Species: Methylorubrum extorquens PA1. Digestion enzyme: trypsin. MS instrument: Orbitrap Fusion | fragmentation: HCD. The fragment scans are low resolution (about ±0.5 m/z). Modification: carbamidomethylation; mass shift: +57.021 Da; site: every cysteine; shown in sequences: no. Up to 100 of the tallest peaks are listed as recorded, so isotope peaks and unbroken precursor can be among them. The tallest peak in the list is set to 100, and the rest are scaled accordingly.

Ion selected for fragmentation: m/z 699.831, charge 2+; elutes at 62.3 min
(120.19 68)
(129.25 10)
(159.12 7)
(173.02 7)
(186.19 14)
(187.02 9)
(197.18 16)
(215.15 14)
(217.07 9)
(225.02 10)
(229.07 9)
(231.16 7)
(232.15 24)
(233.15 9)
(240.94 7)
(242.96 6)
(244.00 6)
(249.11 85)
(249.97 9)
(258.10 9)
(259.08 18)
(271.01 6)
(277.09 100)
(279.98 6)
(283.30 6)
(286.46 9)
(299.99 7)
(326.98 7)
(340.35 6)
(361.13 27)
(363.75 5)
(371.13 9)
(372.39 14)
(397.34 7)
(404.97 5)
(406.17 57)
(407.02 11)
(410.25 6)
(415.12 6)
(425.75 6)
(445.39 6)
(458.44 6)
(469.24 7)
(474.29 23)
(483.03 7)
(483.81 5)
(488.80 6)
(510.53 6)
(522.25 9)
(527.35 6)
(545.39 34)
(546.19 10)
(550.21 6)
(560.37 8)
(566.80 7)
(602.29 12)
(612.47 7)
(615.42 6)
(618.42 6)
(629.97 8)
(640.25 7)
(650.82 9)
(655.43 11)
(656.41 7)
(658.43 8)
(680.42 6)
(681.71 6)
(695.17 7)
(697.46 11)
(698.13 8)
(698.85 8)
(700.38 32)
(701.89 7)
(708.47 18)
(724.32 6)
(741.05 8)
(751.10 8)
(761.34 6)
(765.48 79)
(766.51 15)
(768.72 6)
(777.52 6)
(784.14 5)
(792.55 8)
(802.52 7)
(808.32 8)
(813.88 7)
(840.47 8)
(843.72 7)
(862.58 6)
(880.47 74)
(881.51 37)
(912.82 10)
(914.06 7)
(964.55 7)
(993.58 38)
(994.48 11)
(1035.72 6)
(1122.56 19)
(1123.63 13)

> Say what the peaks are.
ion	m/z
y2-NH3	215.15
y2	232.15
a2	249.11
b2-H2O	259.08
b2	277.09
y3	361.13
b3	406.17
b3 isotope	407.02
y4	474.29
y5-H2O	527.35
y5	545.39
y5 isotope	546.19
y6	708.47
y7	765.48
y7 isotope	766.51
y8	880.47
y8 isotope	881.51
y9	993.58
y9 isotope	994.48
y10	1122.56
y10 isotope	1123.63

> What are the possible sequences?
FEELDGYALEGR, near certain

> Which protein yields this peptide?
Probable ATP-binding protein YbiT (BK022_03250, A0A1S1PCQ2), residues 129 to 140 (not unique: other genes encoding it, 1).

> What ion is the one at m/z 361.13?
m/z 361.13 represents y3, namely the last 3 residues (EGR), charge 1+.

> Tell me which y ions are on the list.
y2, y3, y4, y5, y6, y7, y8, y9 and y10.